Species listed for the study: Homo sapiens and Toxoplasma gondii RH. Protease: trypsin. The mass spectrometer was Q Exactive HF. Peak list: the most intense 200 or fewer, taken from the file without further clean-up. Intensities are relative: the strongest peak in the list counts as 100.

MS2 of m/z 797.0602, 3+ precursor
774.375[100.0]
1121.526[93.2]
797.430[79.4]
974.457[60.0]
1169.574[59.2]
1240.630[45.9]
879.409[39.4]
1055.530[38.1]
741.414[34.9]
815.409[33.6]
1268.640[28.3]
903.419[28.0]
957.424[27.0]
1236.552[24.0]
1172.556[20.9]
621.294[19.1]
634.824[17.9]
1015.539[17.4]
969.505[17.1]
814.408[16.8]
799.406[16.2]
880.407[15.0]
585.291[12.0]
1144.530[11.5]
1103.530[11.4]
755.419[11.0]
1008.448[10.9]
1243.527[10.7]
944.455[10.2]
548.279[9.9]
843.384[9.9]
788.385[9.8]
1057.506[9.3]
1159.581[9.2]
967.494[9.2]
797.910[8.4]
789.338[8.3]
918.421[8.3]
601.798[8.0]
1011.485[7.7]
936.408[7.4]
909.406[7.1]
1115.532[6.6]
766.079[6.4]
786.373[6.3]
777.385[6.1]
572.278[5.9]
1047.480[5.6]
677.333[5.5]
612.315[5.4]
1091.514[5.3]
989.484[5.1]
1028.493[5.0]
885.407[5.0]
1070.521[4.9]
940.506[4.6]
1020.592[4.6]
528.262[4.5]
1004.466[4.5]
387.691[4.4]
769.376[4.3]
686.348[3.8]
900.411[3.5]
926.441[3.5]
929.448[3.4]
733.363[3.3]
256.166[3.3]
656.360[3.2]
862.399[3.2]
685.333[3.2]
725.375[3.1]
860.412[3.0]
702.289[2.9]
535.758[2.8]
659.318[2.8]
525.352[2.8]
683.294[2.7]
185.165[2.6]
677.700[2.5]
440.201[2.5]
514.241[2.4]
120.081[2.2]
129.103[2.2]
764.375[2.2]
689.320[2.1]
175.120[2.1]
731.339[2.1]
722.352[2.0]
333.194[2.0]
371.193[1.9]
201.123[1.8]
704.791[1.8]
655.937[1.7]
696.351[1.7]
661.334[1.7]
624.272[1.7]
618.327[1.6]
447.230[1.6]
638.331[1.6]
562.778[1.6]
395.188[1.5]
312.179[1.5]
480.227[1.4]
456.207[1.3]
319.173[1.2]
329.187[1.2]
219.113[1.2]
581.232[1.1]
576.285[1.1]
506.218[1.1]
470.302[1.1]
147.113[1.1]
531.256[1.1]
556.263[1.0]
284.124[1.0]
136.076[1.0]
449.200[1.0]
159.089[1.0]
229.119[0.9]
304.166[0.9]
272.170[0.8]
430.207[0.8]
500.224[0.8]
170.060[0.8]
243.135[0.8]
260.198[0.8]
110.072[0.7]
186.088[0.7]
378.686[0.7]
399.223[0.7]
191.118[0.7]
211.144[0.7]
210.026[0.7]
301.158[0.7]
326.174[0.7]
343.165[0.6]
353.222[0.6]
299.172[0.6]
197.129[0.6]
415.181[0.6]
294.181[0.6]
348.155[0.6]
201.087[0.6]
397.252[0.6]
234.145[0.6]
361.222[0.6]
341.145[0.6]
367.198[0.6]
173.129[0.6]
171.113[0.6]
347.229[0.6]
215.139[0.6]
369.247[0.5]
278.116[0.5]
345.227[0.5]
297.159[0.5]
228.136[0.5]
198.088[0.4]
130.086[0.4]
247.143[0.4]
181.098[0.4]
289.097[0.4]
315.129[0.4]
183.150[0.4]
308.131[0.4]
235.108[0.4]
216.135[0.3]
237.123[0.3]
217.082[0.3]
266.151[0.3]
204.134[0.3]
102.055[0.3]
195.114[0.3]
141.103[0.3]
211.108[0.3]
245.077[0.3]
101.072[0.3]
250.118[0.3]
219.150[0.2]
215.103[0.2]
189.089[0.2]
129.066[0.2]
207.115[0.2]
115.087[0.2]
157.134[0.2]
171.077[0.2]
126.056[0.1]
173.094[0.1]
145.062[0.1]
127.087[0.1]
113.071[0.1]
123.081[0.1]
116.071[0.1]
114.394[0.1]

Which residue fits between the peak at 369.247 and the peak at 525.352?
For a gap of 156.105, the match is arginine (R), with residue mass 156.101.

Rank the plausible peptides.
{"VLGVRPSAC[Carbamidomethyl]DNVFAEPETQSGR": 0.99}

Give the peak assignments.
Imm-Q	101.072
Imm-E	102.055
Imm-F	120.081
internal-SG	145.062
internal-LG	171.113
internal-AE-CO	173.094
y1	175.120
a2	185.165
internal-FA-CO	191.118
internal-AE	201.087
internal-FA	219.113
internal-VF-CO	219.150
internal-VF	247.143
y3	319.173
internal-FAE	348.155
b4	369.247
y7-H2O²⁺	378.686
y7²⁺	387.691
y4-NH3	430.207
y4	447.230
internal-PETQ	456.207
b5	525.352
y5-NH3	531.256
y5	548.279
b11-H2O²⁺	576.285
b11²⁺	585.291
y11-H2O²⁺	601.798
b12²⁺	634.824
y6-H2O	659.318
y7	774.375
y8-H2O	885.407
y8	903.419
b9	940.506
y9-NH3	957.424
y9	974.457
b10	1055.530
b20-H2O²⁺	1070.521
y10	1121.526
b11	1169.574
b12	1268.640

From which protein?
M16 family peptidase, putative (BN1205_031390, B9QNA3, Toxoplasma gondii), residues 1036 to 1057.

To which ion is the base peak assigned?
Assignment for m/z 774.375: y7, i.e. the last 7 residues (PETQSGR), charge 1+.